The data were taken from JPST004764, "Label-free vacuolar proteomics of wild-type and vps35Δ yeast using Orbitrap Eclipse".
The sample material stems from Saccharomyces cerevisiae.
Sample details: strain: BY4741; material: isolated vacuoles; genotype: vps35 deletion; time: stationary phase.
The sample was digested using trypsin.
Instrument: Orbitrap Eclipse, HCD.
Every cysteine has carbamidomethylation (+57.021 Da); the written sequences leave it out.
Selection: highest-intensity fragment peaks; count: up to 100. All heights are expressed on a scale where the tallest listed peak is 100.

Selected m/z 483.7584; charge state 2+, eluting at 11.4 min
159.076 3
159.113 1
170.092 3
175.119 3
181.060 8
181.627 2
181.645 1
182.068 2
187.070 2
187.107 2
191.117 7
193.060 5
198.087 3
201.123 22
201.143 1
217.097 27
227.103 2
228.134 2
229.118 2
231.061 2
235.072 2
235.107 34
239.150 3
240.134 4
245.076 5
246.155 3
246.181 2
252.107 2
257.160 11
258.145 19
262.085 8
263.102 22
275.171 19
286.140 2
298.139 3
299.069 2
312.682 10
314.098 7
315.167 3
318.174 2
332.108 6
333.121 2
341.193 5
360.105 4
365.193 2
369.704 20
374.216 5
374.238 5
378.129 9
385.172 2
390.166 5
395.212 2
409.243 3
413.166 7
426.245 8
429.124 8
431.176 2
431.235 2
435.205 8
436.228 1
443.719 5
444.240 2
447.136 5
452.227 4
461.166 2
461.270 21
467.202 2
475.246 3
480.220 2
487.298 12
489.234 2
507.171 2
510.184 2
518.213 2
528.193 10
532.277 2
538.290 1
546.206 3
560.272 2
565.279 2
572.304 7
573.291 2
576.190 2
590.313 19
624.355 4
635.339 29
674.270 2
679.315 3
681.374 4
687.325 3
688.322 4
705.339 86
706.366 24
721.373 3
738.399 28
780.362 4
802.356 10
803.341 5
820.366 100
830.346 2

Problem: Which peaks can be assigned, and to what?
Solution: 738.399: y7; 201.123: a2; 369.704: y7(2+); 258.145: a3; 487.298: y4; 312.682: y5(2+); 426.245: y8(2+); 341.193: y6(2+); 374.216: y3; 681.374: y6; 452.227: a5; 624.355: y5; 475.246: precursor-NH3(2+); 175.119: y1; 246.155: y2; 229.118: b2; 480.220: b5; 286.140: b3

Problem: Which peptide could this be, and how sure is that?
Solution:
  DLGGHIQAR (99%)

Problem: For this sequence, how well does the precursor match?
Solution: theoretical_mz=483.7594; error=-2.1 ppm.

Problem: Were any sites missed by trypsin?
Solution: The peptide contains none.

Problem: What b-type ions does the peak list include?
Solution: b2, b3 and b5.